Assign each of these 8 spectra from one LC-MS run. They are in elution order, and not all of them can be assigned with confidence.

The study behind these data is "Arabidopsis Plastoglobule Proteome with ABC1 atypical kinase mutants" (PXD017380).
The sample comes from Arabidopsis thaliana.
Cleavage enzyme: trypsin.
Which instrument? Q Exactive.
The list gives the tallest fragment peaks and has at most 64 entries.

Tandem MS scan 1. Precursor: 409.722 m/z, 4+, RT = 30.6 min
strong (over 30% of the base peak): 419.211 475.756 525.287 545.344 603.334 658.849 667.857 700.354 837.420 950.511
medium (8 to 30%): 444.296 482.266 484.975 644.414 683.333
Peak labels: 419.211 [y6^2+], 475.756 [y7^2+], 525.287 [y8^2+], 603.334 [y10^2+], 658.849 [y11-H2O^2+], 667.857 [y11^2+], 683.333 [y5-NH3], 700.354 [y5], 837.420 [y6], 950.511 [y7]
Possible identities:
#1 LSTEGVVIHW[Dioxidation]HGIR - 35%
Precursor neutral mass: 1634.859 Da

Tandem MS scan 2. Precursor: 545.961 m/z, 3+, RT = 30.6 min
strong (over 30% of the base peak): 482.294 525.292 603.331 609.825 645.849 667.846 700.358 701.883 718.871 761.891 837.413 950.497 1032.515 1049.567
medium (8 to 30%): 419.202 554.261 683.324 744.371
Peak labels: 525.292 [y8^2+], 603.331 [y10^2+], 667.846 [y11^2+], 683.324 [y5-NH3], 700.358 [y5], 761.891 [y13^2+], 837.413 [y6], 950.497 [y7], 1049.567 [y8]
Possible identities:
#1 LSTEGVVIHW[Dioxidation]HGIR - 85%
Share of listed intensity explained: 67% | Precursor neutral mass: 1634.861 Da | Stretches of unproven order: S2-T3, G5-V6, W10-R14

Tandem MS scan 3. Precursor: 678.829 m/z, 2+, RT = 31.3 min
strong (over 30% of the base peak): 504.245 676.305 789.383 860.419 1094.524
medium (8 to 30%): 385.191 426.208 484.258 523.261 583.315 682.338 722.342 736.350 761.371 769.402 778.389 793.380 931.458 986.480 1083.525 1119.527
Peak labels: 426.208 [b3], 504.245 [y4], 676.305 [y6], 789.383 [y7], 860.419 [y8], 931.458 [y9], 1094.524 [y10]
Possible identities:
#1 YVYAAIGDPM[Dioxidation]PK - 85%
Share of listed intensity explained: 64% | Precursor neutral mass: 1355.643 Da | Stretches of unproven order: Y1-V2, G7-D8, P9-K12

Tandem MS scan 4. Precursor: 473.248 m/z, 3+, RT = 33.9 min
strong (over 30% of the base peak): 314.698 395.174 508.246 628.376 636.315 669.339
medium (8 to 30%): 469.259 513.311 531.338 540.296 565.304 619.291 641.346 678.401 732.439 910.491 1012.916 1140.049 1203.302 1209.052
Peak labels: 395.174 [y3], 469.259 [b4], 540.296 [b5], 619.291 [y5-NH3], 636.315 [y5], 641.346 [a6], 669.339 [b6], 910.491 [b8]
Possible identities:
#1 HAIFAEIQLGM[Dioxidation]R - 85%
Share of listed intensity explained: 50% | Precursor neutral mass: 1416.722 Da | Stretches of unproven order: H1-F4, G10-R12

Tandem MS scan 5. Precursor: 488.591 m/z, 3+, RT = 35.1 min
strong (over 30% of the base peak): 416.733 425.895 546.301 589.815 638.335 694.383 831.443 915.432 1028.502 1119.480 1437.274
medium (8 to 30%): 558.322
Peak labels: 425.895 [y11^3+], 546.301 [y9^2+], 589.815 [y10^2+], 638.335 [y11^2+], 694.383 [y6], 831.443 [y7]
Possible identities:
#1 TSPSFLHDFAITK - 90%
Share of listed intensity explained: 65% | Precursor neutral mass: 1462.751 Da | Stretches of unproven order: T1-S2, F5-L6, D8-K13

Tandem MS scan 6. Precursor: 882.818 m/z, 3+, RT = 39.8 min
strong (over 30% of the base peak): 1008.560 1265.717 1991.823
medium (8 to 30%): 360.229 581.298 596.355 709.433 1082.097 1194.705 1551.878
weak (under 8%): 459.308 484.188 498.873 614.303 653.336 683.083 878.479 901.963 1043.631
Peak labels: 360.229 [y3], 581.298 [int(PGPTID)], 596.355 [y5], 614.303 [b6-NH3], 709.433 [y6], 1008.560 [y20^2+], 1082.097 [y21^2+], 1194.705 [y11], 1265.717 [y12]
Possible identities:
#1 AINGQFPGPTIDAVAGDTVIIHVVNK - 90%
Share of listed intensity explained: 68% | Precursor neutral mass: 2645.432 Da | Stretches of unproven order: A1-Q5, P7-V14, G16-I20, H22-V23, V24-K26

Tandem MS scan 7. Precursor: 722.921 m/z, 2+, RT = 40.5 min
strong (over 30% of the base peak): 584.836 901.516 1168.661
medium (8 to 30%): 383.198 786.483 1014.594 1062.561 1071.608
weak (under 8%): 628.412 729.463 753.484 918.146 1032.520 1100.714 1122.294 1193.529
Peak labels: 584.836 [y12^2+], 628.412 [y6], 729.463 [y7], 786.483 [y8], 901.516 [y9], 1014.594 [y10], 1071.608 [y11], 1168.661 [y12]
Possible identities:
#1 YLPGIDGTGLGLIR - 90%
Share of listed intensity explained: 83% | Precursor neutral mass: 1443.827 Da | Stretches of unproven order: Y1-L2, G9-R14

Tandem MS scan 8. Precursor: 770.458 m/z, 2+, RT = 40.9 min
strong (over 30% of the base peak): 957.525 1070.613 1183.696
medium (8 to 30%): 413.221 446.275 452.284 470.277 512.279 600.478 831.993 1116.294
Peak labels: none made
Possible identities: no reliable match
Precursor neutral mass: 1538.901 Da